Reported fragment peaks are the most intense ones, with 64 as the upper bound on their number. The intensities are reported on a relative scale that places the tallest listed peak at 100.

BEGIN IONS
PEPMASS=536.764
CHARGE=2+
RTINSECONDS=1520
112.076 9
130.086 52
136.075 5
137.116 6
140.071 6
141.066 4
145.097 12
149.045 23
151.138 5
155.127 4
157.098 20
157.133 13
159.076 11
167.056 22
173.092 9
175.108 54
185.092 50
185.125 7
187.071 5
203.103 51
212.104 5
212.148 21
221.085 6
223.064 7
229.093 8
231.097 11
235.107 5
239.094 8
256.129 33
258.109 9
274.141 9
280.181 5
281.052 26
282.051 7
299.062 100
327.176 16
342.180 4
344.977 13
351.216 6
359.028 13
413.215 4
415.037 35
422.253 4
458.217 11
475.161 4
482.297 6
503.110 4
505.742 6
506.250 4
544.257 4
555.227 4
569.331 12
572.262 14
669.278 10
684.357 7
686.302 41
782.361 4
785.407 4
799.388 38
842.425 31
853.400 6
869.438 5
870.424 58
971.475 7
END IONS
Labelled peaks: y1-H2O = 137.116 | int TA-CO = 145.097 | y1 = 155.127 | int TA = 173.092 | a2 = 175.108 | b2-H2O = 185.092 | b2 = 203.103 | y2 = 212.148 | int NN = 229.093 | b3-H2O = 256.129 | b3 = 274.141 | y3 = 327.176 | int LNN = 342.180 | int ALNN = 413.215 | y4 = 458.217 | int NNMD = 475.161 | y5-NH3 = 555.227 | y5 = 572.262 | y6-NH3 = 669.278 | y6 = 686.302 | y7-NH3 = 782.361 | y7 = 799.388 | y8-NH3 = 853.400 | y8 = 870.424 | y9 = 971.475
Shortlist:
- TTALNNMDGK(+8) 99%
PTMs: a heavy SILAC label on K10 | Chemical formula: C36[13C]6H73N11[15N]2O17S | Matched intensity: 48% | Backbone bonds with an ion: 9 of 9 | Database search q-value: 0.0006 | Protein match: Lysine-specific demethylase RSBN1L (RSBN1L, Q6PCB5) | Position in protein: 775-784 | Organism: Homo sapiens | Neutral mass: 1071.513 Da | Order taken from the database: none

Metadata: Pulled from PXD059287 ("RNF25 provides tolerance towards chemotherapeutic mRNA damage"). Biological source: Homo sapiens. Experimental condition: strain: HAP1; material: cells; dose: 5 µM; time: 4 hours; extract: diGly (ubiquitin remnant) peptide enrichment. The proteins had been digested by trypsin. These are HCD spectra acquired on Q Exactive Plus.